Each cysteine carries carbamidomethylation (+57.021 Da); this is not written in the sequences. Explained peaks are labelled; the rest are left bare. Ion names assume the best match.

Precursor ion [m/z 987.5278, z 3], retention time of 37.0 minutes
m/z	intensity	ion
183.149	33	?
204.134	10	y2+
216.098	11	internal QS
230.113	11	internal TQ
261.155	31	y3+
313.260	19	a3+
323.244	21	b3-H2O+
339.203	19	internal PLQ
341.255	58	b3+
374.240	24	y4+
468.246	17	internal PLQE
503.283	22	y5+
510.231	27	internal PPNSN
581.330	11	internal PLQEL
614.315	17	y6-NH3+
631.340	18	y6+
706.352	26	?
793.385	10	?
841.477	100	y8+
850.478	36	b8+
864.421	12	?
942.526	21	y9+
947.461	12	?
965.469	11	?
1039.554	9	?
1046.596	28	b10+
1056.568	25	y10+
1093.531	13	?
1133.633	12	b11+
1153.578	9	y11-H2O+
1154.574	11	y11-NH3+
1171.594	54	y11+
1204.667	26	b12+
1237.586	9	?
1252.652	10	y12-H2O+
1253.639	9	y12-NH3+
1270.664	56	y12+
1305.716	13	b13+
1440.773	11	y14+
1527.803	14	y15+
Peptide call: KIVPPNSNPVSATQSGIVDNTPLQELGGK [99%]
Modified residues: none
Monoisotopic mass: 2959.5615 Da
Mass error: +0.0 ppm
Cleavages seen: 18 of 28
Protein: Trimeric autotransporter adhesin (Fjoh_2050, A5FI90)
Location: 37-65
Taxon: Flavobacterium johnsoniae

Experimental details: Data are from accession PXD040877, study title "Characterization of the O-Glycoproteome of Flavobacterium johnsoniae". This sample is of Flavobacterium johnsoniae UW101 origin. The sample: strain: UW101; extract: SDS-PAGE gel bands, trypsin digest. Proteolytic enzyme: trypsin. Note that the instrument was Orbitrap Fusion Lumos.